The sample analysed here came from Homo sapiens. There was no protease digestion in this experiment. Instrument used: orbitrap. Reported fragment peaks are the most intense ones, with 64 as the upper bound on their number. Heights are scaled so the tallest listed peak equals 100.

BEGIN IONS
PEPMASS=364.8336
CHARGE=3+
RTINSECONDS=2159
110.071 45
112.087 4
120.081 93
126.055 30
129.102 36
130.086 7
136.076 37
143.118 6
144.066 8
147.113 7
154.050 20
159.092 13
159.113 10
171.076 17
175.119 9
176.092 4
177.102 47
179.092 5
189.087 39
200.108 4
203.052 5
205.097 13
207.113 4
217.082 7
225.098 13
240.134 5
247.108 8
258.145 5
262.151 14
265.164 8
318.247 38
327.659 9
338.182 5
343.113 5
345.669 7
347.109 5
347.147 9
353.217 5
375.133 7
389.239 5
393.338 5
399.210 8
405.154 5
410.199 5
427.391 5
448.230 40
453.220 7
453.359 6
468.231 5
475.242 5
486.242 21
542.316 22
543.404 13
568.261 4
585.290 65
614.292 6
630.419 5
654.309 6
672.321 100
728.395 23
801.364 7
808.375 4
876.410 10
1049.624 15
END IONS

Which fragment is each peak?
y1 +W: 205.10
y3 +SR: 448.23
y4 +H: 585.29
y5 +S: 672.32
y6²⁺ +F: 410.20
y7 +G: 876.41
b2 +SE: 217.08
y4-NH3: 568.26
y5-H2O: 654.31
y5-H2O²⁺: 327.66
a2: 189.09
int SH: 225.10
int SHSR: 468.23
immonium H: 110.07
immonium R-NH3: 112.09
immonium F: 120.08
immonium W: 159.09

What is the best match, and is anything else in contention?
SEGFSHSRW (confidence 99%)

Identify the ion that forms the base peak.
Peak m/z 672.321 -> y5: the last 5 residues (SHSRW), charge 1+.